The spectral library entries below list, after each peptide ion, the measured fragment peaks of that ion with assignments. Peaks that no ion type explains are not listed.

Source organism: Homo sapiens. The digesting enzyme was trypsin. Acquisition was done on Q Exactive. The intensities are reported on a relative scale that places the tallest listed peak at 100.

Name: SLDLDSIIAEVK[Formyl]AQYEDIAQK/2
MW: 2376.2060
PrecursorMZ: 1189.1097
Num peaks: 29
173.128 7 a(2)
201.123 10 b(2)
316.149 28 b(3)
344.144 7 internal-DLD
346.208 21 y(3)
411.225 9 b(4)-H2O
429.237 9 b(4)
459.292 11 y(4)
526.253 17 b(5)-H2O
544.260 19 b(5)
574.320 17 y(5)
613.280 20 b(6)-H2O
631.290 17 b(6)
703.367 12 y(6)
726.368 34 b(7)-H2O
744.377 17 b(7)
839.450 11 b(8)-H2O
857.458 9 b(8)
866.425 27 y(7)
977.463 11 y(8)-NH3
994.483 19 y(8)
1065.520 55 y(9)
1221.608 60 y(10)
1320.679 45 y(11)
1449.723 39 y(12)
1520.759 100 y(13)
1633.845 82 y(14)
1746.931 8 y(15)
1833.962 8 y(16)
Match probability: 0.90